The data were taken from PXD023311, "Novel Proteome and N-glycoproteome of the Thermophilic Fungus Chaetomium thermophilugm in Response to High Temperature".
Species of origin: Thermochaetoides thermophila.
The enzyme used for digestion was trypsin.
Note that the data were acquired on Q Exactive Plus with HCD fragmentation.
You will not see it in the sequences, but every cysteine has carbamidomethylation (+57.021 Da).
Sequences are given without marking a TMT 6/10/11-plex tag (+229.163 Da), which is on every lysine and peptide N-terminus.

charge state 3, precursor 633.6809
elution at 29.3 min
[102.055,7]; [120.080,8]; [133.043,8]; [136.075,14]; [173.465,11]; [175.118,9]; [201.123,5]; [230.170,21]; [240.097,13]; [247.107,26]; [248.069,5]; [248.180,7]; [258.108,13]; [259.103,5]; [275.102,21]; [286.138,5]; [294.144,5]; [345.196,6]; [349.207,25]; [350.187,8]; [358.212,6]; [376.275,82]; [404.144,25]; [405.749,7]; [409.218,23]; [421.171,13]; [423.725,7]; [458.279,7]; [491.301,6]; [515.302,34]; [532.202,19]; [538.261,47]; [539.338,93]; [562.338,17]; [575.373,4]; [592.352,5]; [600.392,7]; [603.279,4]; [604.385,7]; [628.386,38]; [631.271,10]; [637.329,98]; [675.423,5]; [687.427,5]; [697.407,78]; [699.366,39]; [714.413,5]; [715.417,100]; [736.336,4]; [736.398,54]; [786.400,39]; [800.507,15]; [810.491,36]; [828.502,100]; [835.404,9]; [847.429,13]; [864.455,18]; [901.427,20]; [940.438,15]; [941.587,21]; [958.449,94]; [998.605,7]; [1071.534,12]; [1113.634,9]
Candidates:
1. DLGISLIGDSCYK [firm, 99%]
Modifications: only the fixed ones
Calculated mass: 1898.0225 Da
Precursor error: -0.9 ppm
Intensity explained: 62%
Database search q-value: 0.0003
Residues whose order the peaks leave open: none
Annotation:
[102.055,7] <?>; [120.080,8] <?>; [133.043,8] <imm C(cam)>; [136.075,14] <imm Y>; [173.465,11] <?>; [175.118,9] <?>; [201.123,5] <int. IS>; [230.170,21] <whole tag>; [240.097,13] <?>; [247.107,26] <?>; [248.069,5] <int. SC>; [248.180,7] <?>; [258.108,13] <?>; [259.103,5] <?>; [275.102,21] <?>; [286.138,5] <int. IGD>; [294.144,5] <?>; [345.196,6] <b1>; [349.207,25] <?>; [350.187,8] <y3++>; [358.212,6] <?>; [376.275,82] <y1>; [404.144,25] <?>; [405.749,7] <?>; [409.218,23] <?>; [421.171,13] <?>; [423.725,7] <?>; [458.279,7] <b2>; [491.301,6] <?>; [515.302,34] <b3>; [532.202,19] <?>; [538.261,47] <?>; [539.338,93] <y2>; [562.338,17] <?>; [575.373,4] <?>; [592.352,5] <?>; [600.392,7] <a4>; [603.279,4] <?>; [604.385,7] <?>; [628.386,38] <b4>; [631.271,10] <?>; [637.329,98] <?>; [675.423,5] <?>; [687.427,5] <a5>; [697.407,78] <b5-H2O>; [699.366,39] <y3>; [714.413,5] <?>; [715.417,100] <b5>; [736.336,4] <?>; [736.398,54] <?>; [786.400,39] <y4>; [800.507,15] <a6>; [810.491,36] <b6-H2O>; [828.502,100] <b6>; [835.404,9] <?>; [847.429,13] <?>; [864.455,18] <?>; [901.427,20] <y5>; [940.438,15] <y6-H2O>; [941.587,21] <b7>; [958.449,94] <y6>; [998.605,7] <b8>; [1071.534,12] <y7>; [1113.634,9] <b9>